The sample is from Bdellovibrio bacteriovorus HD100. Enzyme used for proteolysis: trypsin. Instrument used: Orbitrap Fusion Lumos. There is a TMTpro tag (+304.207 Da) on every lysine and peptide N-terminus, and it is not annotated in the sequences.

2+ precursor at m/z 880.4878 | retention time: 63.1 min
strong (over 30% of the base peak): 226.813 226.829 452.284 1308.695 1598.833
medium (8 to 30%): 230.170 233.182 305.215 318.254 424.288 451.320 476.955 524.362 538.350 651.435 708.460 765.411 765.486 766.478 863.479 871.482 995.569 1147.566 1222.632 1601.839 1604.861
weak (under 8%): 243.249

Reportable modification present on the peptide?
No, there is none to report.

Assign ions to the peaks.
451.320: y1 +K | 538.350: y2 +S | 651.435: y3 +L | 708.460: y4 +G | 765.486: y5 +G | 995.569: y7 +TE | 1308.695: y10 +PTD | 452.284: b1 +F | 765.411: b4 +PTD | 1222.632: b9 | 424.288: a1 | 871.482: prec-H2O^2 | 305.215: intact tag

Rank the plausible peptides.
FPTDTEGGLSK
Estimated probability: 99%